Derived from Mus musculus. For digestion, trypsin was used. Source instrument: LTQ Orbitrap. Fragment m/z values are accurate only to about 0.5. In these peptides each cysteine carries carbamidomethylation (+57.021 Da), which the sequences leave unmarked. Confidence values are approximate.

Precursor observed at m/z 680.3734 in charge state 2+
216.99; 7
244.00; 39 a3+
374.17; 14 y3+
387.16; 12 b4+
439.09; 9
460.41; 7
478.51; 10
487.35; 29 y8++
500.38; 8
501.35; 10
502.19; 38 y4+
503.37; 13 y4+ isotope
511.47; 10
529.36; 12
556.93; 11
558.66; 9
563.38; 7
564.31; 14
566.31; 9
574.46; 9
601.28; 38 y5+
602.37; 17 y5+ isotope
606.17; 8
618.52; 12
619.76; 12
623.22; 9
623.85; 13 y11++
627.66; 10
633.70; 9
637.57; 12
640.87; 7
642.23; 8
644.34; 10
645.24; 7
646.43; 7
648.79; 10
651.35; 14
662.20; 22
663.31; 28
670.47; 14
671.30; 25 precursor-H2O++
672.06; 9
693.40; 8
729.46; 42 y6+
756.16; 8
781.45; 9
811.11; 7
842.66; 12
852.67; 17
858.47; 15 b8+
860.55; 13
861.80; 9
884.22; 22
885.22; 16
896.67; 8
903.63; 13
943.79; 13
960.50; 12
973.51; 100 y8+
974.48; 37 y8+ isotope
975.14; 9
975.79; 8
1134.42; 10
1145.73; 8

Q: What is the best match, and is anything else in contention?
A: ITGDPFKVQQAR, probability 0.99

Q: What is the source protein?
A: Far upstream element (FUSE) binding protein 3 (Fubp3, Q3TIX6), residues 214 to 225.

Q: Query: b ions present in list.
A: b4 and b8.

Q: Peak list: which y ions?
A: y3, y4, y5, y6, y8 and y11.

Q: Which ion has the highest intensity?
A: That's y8+ at m/z 973.51, in other words the last 8 residues (PFKVQQAR), charge 1+.